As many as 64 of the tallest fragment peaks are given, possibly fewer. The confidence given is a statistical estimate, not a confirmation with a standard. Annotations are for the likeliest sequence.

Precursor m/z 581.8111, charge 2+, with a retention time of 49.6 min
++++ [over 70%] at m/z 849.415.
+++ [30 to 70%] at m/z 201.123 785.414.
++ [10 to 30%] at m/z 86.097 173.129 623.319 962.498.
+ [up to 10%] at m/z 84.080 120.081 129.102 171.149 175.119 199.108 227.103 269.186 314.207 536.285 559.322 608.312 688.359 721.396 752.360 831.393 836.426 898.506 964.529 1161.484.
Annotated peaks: 849.42 -> y7; 785.41 -> y7-64; 201.12 -> b2; 173.13 -> a2; 86.10 -> L/I immonium; 962.50 -> y8; 623.32 -> y5; 752.36 -> y6; 227.10 -> int. PE; 559.32 -> y5-64; 199.11 -> int. PE-28; 314.21 -> b3; 175.12 -> y1; 688.36 -> y6-64; 536.29 -> y4
Peptide: TVIPESTIM(ox)R (99%)
Elemental formula: C49H87N13O17S | Precursor error: +1.1 ppm | Matched intensity: 89% | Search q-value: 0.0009 | Taxon: Homo sapiens | Stretches of unproven order: T1-V2, T7-M9

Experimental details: Organism: Homo sapiens. Conditions of this sample: extract: MHC class I immunoprecipitated peptides. The workflow contained no protease digestion step. The mass spectrometer was orbitrap.